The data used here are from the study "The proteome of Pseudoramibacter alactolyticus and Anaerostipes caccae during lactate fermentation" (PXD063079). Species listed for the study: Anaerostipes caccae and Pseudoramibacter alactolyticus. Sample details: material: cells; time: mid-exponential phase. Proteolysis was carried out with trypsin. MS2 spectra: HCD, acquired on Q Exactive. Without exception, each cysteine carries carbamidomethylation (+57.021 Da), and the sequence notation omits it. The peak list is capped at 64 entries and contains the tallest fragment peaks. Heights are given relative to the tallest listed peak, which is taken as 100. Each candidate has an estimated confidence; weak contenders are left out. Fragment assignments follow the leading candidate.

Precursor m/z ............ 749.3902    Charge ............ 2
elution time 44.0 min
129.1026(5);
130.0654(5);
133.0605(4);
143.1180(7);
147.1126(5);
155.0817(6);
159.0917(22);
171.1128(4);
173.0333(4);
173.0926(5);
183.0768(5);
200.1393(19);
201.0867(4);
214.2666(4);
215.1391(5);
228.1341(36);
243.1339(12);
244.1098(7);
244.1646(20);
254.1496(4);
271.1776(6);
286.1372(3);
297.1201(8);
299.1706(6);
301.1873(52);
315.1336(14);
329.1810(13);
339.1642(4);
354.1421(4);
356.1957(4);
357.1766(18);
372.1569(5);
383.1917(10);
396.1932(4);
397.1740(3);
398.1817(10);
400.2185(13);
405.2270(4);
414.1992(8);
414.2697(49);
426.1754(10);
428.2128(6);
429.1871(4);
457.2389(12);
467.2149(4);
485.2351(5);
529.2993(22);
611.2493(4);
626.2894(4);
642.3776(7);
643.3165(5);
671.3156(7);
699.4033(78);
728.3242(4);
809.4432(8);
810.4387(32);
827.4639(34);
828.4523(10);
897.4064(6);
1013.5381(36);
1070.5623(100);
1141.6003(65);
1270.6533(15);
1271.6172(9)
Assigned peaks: 147.1126 y1, 244.1646 y2, 301.1873 y3, 414.2697 y4, 529.2993 y5, 642.3776 y6, 699.4033 y7, 827.4639 y8, 1013.5381 y9, 1070.5623 y10, 1141.6003 y11, 1270.6533 y12, 228.1341 b3, 357.1766 b4, 428.2128 b5, 485.2351 b6, 671.3156 b7, 129.1026 y1-H2O, 809.4432 y8-H2O, 810.4387 y8-NH3, 405.2270 y8-H2O(2+), 339.1642 b4-H2O, 200.1393 a3, 329.1810 a4, 400.2185 a5, 457.2389 a6, 643.3165 a7, 143.1180 GI-CO internal, 155.0817 GP internal, 171.1128 GI internal, 173.0926 EA-CO internal, 183.0768 EA-H2O internal, 201.0867 EA internal, 215.1391 IE-CO internal, 243.1339 IE internal, 244.1098 GW internal, 286.1372 GLD internal, 299.1706 QGL internal, 383.1917 DIGP internal, 414.1992 QGLD internal, 429.1871 GWQG internal, 159.0917 imm. W
Likeliest peptide: GGIEAGWQGLDIGPK [near certain]
Modifications: none | Calculated monoisotopic mass: 1496.7623 Da | Mass error: +2.3 ppm | Bond coverage: 12 of 14 | Stretches of unproven order: G1-I3